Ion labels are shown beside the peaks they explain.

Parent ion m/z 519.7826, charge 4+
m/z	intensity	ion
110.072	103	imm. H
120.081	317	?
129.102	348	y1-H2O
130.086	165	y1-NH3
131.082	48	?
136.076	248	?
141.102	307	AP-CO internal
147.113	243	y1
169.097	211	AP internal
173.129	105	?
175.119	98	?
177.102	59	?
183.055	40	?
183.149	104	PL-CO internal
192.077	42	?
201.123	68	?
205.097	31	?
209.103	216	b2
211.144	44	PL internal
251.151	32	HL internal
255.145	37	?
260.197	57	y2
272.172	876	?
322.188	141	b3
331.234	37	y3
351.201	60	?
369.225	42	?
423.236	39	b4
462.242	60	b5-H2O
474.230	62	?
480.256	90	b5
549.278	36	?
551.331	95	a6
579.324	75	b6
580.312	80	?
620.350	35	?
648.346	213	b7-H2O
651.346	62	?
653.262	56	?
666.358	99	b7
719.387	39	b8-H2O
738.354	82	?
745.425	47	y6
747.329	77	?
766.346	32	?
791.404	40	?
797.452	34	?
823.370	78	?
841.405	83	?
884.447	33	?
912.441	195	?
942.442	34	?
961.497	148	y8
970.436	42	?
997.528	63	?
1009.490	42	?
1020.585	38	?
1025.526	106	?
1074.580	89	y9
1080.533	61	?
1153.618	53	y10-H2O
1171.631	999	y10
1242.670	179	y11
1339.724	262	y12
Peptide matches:
  AHLTGVSAPAPLTDREEALK | 0.99
Modifications: none; Elemental formula: C90H150N26O30; Mass error: +0.1 ppm; Explained intensity: 57%; Taxon: Spodoptera frugiperda; Neutral mass: 2075.101 Da; Order taken from the database: A1-H2, T13-D14, R15-E17

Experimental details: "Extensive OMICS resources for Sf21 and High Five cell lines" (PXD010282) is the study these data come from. Species listed for the study: Spodoptera frugiperda and Trichoplusia ni. Experimental condition: strain: Sf21; material: cells; extract: tryptic peptides, high pH reversed-phase prefractionated; method: MaxQuant Andromeda peak list, HCD FTMS. Proteolysis was carried out with trypsin. Charge deconvolution was applied to those fragments whose charge was readable.